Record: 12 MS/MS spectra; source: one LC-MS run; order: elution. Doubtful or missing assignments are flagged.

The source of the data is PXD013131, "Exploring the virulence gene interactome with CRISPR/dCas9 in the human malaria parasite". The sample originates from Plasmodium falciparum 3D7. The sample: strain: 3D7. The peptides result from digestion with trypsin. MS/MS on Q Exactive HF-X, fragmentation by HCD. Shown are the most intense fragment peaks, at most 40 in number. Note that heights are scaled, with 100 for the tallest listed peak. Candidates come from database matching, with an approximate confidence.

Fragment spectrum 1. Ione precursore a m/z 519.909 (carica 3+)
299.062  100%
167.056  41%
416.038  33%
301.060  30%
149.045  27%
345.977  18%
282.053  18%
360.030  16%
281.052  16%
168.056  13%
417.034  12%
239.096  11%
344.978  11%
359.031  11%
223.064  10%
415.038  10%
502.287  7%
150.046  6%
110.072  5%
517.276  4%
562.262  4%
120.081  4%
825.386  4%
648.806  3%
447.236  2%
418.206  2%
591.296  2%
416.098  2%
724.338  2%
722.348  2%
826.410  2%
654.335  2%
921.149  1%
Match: NFDERNQHVNER
Certainty: 0.90
Not ruled out: none
Monoisotopic mass: 1556.7080 Da
What each peak is: immonium H (110.072); immonium F (120.081); y3 (418.206); y4 (517.276); y9(2+) (591.296); y10(2+) (648.806); y5 (654.335); y11(2+) (722.348)

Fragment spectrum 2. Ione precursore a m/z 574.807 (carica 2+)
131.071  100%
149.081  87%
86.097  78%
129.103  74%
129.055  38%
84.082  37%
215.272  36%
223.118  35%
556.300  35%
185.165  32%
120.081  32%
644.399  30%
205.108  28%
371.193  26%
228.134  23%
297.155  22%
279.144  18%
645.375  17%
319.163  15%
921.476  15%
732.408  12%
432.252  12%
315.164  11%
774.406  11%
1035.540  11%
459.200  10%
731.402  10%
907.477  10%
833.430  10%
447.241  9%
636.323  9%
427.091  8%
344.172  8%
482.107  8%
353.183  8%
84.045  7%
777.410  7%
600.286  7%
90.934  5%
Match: INFENVKER
Certainty: 0.98
Not ruled out: none
Monoisotopic mass: 1147.5986 Da
What each peak is: immonium E-H2O (84.045); immonium K-NH3 (84.082); immonium L/I (86.097); immonium F (120.081); b2 (228.134); y3 (432.252); b5-H2O (600.286); y5 (645.375); y6 (774.406); y7 (921.476); y8 (1035.540)

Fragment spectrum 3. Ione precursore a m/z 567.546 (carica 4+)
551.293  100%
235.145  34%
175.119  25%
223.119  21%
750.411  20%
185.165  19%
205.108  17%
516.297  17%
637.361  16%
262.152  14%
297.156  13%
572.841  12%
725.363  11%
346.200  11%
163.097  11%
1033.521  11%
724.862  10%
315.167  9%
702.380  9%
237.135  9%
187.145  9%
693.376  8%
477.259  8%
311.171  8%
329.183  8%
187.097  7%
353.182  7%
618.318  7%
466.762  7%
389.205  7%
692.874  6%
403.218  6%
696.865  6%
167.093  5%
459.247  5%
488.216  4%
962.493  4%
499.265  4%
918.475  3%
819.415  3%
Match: YVKEM(+15.99)TPEEIVNSRPFRR
Certainty: 0.90
Not ruled out: none
Monoisotopic mass: 2266.1528 Da
What each peak is: y1 (175.119); a2 (235.145); y7(2+) (466.762); y8(2+) (516.297); y9(2+) (572.841); y10(2+) (637.361); y11-H2O(2+) (692.874); y11-NH3(2+) (693.376); y12(2+) (750.411)

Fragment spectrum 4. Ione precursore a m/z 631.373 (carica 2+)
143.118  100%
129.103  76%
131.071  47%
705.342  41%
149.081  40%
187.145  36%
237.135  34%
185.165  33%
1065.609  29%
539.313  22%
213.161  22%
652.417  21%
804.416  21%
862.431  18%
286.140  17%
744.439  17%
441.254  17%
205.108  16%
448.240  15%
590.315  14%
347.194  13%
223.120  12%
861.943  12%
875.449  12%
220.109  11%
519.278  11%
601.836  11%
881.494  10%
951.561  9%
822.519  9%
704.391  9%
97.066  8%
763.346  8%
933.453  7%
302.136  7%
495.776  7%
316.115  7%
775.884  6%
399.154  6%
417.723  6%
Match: IAPVHLLNTQR
Certainty: 0.90
Not ruled out: none
Monoisotopic mass: 1260.7303 Da
What each peak is: y7(2+) (441.254); y9(2+) (539.313); y6 (744.439); y7 (881.494)

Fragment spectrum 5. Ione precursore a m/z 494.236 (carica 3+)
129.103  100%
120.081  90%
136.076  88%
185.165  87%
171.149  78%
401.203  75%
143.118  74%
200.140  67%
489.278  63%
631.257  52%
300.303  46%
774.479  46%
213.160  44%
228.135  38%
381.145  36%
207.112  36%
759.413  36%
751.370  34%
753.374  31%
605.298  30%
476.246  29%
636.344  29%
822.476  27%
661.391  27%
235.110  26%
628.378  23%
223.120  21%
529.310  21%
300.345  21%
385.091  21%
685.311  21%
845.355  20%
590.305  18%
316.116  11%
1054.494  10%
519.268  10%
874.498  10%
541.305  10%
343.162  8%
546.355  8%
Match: KEEEDVDFSNLR
Certainty: 0.90
Not ruled out: none
Monoisotopic mass: 1479.6842 Da
What each peak is: immonium F (120.081); y4 (489.278); b5 (631.257); y5 (636.344); y6 (751.370); b7 (845.355)

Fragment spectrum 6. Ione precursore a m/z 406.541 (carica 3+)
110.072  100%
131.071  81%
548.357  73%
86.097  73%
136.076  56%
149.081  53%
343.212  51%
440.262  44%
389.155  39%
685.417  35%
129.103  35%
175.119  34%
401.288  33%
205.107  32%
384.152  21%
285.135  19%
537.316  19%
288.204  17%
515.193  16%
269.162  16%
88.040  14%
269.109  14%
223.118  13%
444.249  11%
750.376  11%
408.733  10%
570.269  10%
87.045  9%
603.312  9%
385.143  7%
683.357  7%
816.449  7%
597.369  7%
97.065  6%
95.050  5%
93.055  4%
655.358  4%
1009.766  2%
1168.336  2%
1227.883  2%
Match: QSDAMHFLLR
Certainty: 0.99
Not ruled out: none
Monoisotopic mass: 1216.6023 Da
What each peak is: immonium L/I (86.097); immonium D (88.040); immonium H (110.072); y1 (175.119); int. MH (269.109); y2 (288.204); y5(2+) (343.212); b4-H2O (384.152); y3 (401.288); y6(2+) (408.733); y7(2+) (444.249); b5-H2O (515.193); y4 (548.357); y5 (685.417); y6 (816.449)
Likely also present: FHLDGIPPAPR (3+), giving b2 (285.135); y4 (440.262); y5 (537.316); b5 (570.269); b6 (683.357)

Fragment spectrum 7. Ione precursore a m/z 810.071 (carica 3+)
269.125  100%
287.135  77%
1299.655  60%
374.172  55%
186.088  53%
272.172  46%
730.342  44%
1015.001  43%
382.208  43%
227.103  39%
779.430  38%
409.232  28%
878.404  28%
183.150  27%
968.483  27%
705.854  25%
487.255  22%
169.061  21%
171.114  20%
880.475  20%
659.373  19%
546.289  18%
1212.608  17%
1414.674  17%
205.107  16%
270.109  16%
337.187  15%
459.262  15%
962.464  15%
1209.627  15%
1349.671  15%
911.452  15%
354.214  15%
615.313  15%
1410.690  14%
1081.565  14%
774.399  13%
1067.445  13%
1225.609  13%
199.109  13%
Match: GQTLPEFIQDPNAAKANEKDEL
Certainty: 0.60
Not ruled out: none
What each peak is: b2-NH3 (169.061); b2 (186.088); b3-H2O (269.125); b3-NH3 (270.109); b3 (287.135); int. PEF (374.172); b4-H2O (382.208); int. LPEF (487.255); int. PEFIQ (615.313); int. PEFIQD (730.342); y18(2+) (1015.001); y12 (1299.655); y13 (1414.674)

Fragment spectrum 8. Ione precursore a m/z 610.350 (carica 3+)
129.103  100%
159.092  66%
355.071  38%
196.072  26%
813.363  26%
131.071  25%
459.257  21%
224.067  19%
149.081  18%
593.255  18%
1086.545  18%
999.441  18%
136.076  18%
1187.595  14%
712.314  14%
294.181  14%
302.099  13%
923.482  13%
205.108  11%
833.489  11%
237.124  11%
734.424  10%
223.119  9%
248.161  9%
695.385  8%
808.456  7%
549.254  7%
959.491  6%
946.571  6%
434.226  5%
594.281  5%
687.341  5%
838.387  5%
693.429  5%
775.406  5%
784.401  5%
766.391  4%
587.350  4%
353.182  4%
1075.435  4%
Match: (+42.01)-MLKNPGTVLVFKPNTK
Certainty: 0.90
Not ruled out: none
Monoisotopic mass: 1828.0281 Da
What each peak is: y1-H2O (129.103); y2 (248.161); y5(2+) (294.181); y4 (459.257); y5 (587.350); y6 (734.424); b7-H2O (766.391); b7 (784.401); y7 (833.489); y8 (946.571)

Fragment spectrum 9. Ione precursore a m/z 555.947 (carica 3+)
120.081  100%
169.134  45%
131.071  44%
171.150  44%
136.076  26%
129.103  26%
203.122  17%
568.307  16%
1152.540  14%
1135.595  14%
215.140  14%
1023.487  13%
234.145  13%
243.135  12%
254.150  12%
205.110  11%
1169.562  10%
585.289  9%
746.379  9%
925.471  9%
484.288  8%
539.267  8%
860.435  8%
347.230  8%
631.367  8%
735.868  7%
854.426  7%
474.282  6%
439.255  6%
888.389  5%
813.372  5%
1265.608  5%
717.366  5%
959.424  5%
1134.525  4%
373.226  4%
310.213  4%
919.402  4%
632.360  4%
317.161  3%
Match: FGPVIEYNDFHISK
Certainty: 0.99
Not ruled out: none
Monoisotopic mass: 1664.8199 Da
What each peak is: immonium F (120.081); y1-H2O (129.103); immonium Y (136.076); y2 (234.145); int. GPV (254.150); int. PVI (310.213); y3 (347.230); int. PVIE (439.255); y4 (484.288); y5 (631.367); y6 (746.379); y7 (860.435); y8 (1023.487); y9-H2O (1134.525); y9 (1152.540); y10 (1265.608)

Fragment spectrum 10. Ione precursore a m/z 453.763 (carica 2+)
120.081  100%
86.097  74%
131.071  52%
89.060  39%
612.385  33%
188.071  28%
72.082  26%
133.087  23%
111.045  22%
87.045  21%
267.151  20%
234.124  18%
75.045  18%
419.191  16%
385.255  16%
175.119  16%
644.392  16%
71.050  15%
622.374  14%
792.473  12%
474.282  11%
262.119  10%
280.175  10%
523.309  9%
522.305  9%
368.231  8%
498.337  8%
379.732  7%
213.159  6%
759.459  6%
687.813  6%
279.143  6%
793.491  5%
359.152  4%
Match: FFNIPLR
Certainty: 0.98
Not ruled out: none
Monoisotopic mass: 905.5123 Da
What each peak is: immonium L/I (86.097); immonium F (120.081); y1 (175.119); int. FN-CO (234.124); int. FN (262.119); a2 (267.151); y3-NH3 (368.231); y3 (385.255); y4 (498.337); y5 (612.385); y6 (759.459)

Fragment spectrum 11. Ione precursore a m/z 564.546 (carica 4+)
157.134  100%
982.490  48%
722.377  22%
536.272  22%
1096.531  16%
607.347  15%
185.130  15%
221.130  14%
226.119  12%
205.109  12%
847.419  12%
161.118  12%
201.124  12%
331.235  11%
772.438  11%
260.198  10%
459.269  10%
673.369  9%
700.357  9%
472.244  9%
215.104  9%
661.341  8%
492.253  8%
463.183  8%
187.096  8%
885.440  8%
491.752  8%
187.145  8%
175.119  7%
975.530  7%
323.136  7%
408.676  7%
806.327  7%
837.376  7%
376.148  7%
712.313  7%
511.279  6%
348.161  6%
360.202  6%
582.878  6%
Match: AIDDKIDLFKNPYDFEAIK
Certainty: 0.90
Not ruled out: none
Monoisotopic mass: 2254.1522 Da
What each peak is: a2 (157.134); b2 (185.130); y2 (260.198); y3 (331.235); int. DFEA (463.183); int. IDDK (472.244); y8(2+) (491.752); y8(2+) M+1 (492.253); y5 (607.347); y6 (722.377); y7 (885.440); y8 (982.490); y9 (1096.531)

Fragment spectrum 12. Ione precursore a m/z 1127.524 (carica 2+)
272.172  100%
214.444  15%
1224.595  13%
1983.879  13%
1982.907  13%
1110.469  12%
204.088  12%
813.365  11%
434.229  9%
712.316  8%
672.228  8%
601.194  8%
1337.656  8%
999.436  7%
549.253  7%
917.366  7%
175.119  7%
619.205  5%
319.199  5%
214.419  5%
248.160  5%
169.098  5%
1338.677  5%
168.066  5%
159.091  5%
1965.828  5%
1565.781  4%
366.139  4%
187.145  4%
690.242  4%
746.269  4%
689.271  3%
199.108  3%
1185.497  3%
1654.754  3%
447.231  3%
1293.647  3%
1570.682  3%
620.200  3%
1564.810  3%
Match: (+42.01)-MDDNTANIIGSHDNILTDPR
Certainty: 0.90
Not ruled out: none
Monoisotopic mass: 2253.0332 Da
What each peak is: y1 (175.119); y2 (272.172); b5-H2O (601.194); b5 (619.205); b6-H2O (672.228); b6 (690.242); b8 (917.366); y11 (1224.595); y14 (1564.810)